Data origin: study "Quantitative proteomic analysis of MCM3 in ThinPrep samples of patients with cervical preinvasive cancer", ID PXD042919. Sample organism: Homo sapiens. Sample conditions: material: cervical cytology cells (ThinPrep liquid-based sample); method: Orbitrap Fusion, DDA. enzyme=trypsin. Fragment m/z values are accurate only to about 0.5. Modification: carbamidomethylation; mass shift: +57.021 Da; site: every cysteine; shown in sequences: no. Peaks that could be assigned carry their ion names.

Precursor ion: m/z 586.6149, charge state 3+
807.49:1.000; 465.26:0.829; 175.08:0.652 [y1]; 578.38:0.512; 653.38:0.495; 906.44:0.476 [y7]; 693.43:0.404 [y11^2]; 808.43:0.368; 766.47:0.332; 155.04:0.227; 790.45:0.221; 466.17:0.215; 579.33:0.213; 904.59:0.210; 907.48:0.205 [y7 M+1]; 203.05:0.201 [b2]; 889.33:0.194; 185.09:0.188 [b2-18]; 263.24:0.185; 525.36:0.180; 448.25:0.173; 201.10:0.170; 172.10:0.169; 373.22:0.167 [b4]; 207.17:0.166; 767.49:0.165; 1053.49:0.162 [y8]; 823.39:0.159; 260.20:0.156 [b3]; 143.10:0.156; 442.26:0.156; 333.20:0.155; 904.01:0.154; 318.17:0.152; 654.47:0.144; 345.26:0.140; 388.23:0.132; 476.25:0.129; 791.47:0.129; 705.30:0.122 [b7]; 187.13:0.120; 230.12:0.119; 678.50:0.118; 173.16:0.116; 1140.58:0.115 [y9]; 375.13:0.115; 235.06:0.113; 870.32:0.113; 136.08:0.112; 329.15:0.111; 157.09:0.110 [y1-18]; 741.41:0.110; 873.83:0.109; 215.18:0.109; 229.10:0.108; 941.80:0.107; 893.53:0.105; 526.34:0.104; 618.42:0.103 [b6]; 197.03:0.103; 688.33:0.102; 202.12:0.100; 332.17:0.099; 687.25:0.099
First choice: AMGIMNSFLNDIFER, probability 99%
Modifications: none | Formula: C77H120N20O23S2 | Precursor error: -2.7 ppm | Matched intensity: 24% | Observed mass: 1756.823 Da